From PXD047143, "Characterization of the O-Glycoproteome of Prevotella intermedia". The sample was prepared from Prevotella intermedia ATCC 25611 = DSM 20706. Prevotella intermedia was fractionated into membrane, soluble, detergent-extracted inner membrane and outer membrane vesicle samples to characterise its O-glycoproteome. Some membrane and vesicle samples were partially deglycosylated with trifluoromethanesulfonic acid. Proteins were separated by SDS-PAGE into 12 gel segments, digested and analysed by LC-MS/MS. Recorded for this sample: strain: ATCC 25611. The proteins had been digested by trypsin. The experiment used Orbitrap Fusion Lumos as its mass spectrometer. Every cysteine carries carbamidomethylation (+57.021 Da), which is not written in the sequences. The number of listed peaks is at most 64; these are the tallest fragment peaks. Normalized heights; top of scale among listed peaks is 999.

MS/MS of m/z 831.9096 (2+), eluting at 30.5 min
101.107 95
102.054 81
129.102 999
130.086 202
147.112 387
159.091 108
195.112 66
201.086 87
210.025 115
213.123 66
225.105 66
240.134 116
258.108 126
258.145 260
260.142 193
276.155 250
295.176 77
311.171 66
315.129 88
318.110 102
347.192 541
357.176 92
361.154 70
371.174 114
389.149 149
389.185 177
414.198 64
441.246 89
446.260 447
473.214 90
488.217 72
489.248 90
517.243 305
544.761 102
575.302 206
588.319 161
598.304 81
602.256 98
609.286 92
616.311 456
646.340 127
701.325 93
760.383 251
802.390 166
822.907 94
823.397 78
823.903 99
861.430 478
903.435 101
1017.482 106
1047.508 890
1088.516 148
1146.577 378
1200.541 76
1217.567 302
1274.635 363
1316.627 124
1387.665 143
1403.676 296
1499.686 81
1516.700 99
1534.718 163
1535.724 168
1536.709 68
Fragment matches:
  101.107 a1
  102.054 E immonium
  129.102 y1-H2O
  130.086 y1-NH3
  147.112 y1
  159.091 W immonium
  201.086 AE internal
  258.108 EGA internal
  258.145 y2-H2O
  260.142 b2
  276.155 y2
  315.129 NAE internal
  318.110 MEG internal
  347.192 y3
  357.176 EGAV internal
  371.174 b3-H2O
  389.149 MEGA internal
  389.185 b3
  414.198 NAEV internal
  446.260 y4
  473.214 WTNA internal
  489.248 a5
  517.243 b5
  544.761 b10^2
  575.302 y5
  588.319 a6
  598.304 b6-H2O
  609.286 b11^2
  616.311 b6
  646.340 y6
  760.383 y7
  802.390 b7
  822.907 precursor-H2O^2
  823.397 precursor-NH3^2
  823.903 precursor-NH3^2+i
  861.430 y8
  903.435 b8
  1017.482 b9
  1047.508 y9
  1088.516 b10
  1146.577 y10
  1200.541 b11-NH3
  1217.567 b11
  1274.635 y12
  1316.627 b12
  1387.665 b13
  1403.676 y13
  1499.686 b14-NH3
  1516.700 b14
  1534.718 y14
  1535.724 y14+i
Proposed sequence: KMEGAVWTNAEVAEK [very high, 99%]
Precursor error: -2.2 ppm | Bond coverage: 13 of 14 | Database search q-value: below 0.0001 | Observed mass: 1661.805 Da | Order taken from the database: G4-A5